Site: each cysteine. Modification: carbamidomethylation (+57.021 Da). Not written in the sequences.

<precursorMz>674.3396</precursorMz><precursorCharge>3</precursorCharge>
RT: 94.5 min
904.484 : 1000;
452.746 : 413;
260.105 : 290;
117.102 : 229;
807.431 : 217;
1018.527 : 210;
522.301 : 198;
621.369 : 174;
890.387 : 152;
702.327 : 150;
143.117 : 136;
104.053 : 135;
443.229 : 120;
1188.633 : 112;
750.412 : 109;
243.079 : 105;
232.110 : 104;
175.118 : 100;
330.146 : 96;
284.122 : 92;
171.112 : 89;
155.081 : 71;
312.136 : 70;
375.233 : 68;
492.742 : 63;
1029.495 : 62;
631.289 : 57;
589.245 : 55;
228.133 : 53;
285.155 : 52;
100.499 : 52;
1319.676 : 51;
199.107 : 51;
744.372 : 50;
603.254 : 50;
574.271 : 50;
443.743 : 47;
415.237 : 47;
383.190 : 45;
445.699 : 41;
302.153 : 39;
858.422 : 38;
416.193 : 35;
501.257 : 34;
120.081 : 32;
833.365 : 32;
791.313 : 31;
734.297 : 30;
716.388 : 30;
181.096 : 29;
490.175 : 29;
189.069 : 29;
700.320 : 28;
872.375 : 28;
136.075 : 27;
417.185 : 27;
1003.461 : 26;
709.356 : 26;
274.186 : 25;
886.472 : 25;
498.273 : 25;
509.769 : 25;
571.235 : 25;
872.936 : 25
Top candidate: VCPTMLMGLNPGEVFTVR [0.99]
Mods: only the fixed ones
Theoretical neutral mass: 2019.9944 Da
Precursor error: +1.3 ppm
Bond coverage: 14 of 17
Source protein: carbonic anhydrase (AXG93_1865s1160, A0A176WG83)
Residues: 189-206
Precursor neutral mass: 2019.997 Da
Identified fragments: [(104.053, "Imm-M"), (120.081, "Imm-F"), (143.117, "internal GL-CO"), (155.081, "internal PG"), (171.112, "internal GL"), (175.118, "y1"), (181.096, "internal PT-H2O"), (189.069, "internal MG"), (199.107, "internal PT"), (228.133, "internal LN"), (232.110, "a2"), (260.105, "b2"), (274.186, "y2"), (284.122, "internal PGE"), (285.155, "internal GLN"), (302.153, "internal LMG"), (312.136, "internal PTM-H2O"), (330.146, "internal PTM"), (375.233, "y3"), (383.190, "internal PGEV"), (415.237, "internal LMGL"), (416.193, "internal MGLN"), (443.229, "internal PTML"), (443.743, "y8-H2O++"), (452.746, "y8++"), (490.175, "internal CPTM"), (501.257, "y9-NH3++"), (509.769, "y9++"), (522.301, "y4"), (571.235, "b5-H2O"), (574.271, "internal PTMLM"), (589.245, "b5"), (621.369, "y5"), (631.289, "internal PTMLMG"), (702.327, "b6"), (750.412, "y6"), (807.431, "y7"), (833.365, "b7"), (872.375, "b8-H2O"), (872.936, "y16-NH3++"), (886.472, "y8-H2O"), (890.387, "b8"), (904.484, "y8"), (1018.527, "y9"), (1188.633, "y11"), (1319.676, "y12")]

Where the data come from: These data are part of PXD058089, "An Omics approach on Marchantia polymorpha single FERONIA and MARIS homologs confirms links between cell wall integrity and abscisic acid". The analysed material came from Marchantia polymorpha. Experimental condition: run type: fraction series; material: thallus with rhizoids; pooled conditions: Tak-1, Tak-2, Mpfer-1, Mpmri-1; extract: strong cation exchange fractionation; fraction: SCX fraction 8. The proteins were cleaved with trypsin. Fragmentation: HCD; instrument: Q Exactive Plus.